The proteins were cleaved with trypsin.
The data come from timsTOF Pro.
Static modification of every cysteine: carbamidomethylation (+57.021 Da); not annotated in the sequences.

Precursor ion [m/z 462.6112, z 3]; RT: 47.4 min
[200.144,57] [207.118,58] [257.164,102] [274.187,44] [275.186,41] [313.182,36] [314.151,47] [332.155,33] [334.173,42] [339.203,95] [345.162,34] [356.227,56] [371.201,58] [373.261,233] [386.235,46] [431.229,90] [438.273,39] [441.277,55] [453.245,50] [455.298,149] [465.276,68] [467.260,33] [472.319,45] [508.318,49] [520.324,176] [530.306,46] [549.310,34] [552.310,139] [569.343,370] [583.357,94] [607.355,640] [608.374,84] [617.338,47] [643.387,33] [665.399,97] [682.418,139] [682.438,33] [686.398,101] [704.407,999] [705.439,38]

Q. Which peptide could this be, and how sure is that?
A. KQVVNIPSFVVR, high, 99%

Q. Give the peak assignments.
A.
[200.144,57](unknown) [207.118,58](unknown) [257.164,102](b2) [274.187,44](y2) [275.186,41](unknown) [313.182,36](unknown) [314.151,47](unknown) [332.155,33](unknown) [334.173,42](internal SFV) [339.203,95](b3-NH3) [345.162,34](unknown) [356.227,56](b3) [371.201,58](unknown) [373.261,233](y3) [386.235,46](unknown) [431.229,90](internal PSFV) [438.273,39](b4-NH3) [441.277,55](unknown) [453.245,50](unknown) [455.298,149](b4) [465.276,68](unknown) [467.260,33](unknown) [472.319,45](unknown) [508.318,49](unknown) [520.324,176](y4) [530.306,46](unknown) [549.310,34](unknown) [552.310,139](b5-NH3) [569.343,370](b5) [583.357,94](unknown) [607.355,640](y5) [608.374,84](unknown) [617.338,47](unknown) [643.387,33](unknown) [665.399,97](b6-NH3) [682.418,139](b6) [682.438,33](unknown) [686.398,101](y6-H2O) [704.407,999](y6) [705.439,38](unknown)

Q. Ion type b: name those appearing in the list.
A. b2, b3, b4, b5 and b6.

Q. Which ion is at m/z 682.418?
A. For m/z 682.418, the assignment is b6: the first 6 residues (KQVVNI), charge 1+.

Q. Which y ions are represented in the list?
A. y2, y3, y4, y5 and y6.

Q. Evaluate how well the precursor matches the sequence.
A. The m/z calculates to 462.6136, so the error is -5.3 ppm.